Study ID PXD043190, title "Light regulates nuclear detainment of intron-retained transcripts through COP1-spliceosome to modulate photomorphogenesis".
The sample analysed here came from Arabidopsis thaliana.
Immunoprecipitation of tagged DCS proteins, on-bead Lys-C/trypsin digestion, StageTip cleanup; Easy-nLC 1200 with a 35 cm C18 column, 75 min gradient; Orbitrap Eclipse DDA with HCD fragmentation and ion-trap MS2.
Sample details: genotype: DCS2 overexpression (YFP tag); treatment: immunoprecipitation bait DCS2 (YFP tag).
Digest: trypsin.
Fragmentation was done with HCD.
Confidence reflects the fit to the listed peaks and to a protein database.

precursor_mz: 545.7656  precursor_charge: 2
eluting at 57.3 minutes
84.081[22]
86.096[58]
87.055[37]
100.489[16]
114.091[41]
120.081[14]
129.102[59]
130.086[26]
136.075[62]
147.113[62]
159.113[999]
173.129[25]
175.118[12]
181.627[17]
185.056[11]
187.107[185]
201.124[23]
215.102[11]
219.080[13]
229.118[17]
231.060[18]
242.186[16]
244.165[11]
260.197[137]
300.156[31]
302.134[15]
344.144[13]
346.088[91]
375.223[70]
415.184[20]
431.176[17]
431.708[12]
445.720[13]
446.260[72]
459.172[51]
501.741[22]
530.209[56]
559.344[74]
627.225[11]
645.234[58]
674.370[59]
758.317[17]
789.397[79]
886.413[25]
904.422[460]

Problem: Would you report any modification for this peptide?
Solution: The answer is no.

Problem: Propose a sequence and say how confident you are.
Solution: SVDDDLADLK [99%]

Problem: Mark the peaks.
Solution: y1 (147.113); y2 (260.197); y3 (375.223); y4 (446.260); y5 (559.344); y6 (674.370); y7 (789.397); y8 (904.422); b2 (187.107); b3 (302.134); y1-H2O (129.102); y1-NH3 (130.086); y2-H2O (242.186); y8-H2O (886.413); a2 (159.113); int. DL-CO (201.124); int. VD (215.102); int. DL (229.118); int. DD (231.060); int. DLA (300.156); int. DDL (344.144); int. DDD (346.088); int. DDLA (415.184); int. DDDL (459.172); imm K-NH3 (84.081); imm L/I (86.096)

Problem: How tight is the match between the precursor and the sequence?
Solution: The theoretical m/z is 545.7668, which gives an error of -2.1 ppm.

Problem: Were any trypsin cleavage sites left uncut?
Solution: Zero missed sites.